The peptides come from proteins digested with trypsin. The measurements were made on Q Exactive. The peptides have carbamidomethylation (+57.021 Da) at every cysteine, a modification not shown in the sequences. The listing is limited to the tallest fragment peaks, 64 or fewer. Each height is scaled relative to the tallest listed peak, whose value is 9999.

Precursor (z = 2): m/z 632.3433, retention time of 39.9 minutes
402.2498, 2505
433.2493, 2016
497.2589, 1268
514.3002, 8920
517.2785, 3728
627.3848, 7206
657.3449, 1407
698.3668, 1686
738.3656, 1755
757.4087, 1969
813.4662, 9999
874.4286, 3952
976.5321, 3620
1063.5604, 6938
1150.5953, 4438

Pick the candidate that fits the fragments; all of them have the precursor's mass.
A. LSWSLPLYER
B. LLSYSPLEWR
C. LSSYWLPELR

Candidate C, LSSYWLPELR. The b and y ion matches total 2 for A, 1 for B and 6 for C.

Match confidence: confident, 99%
Explained peaks: y4 (514.3002) | y5 (627.3848) | y6 (813.4662) | y7 (976.5321) | y8 (1063.5604) | y9 (1150.5953)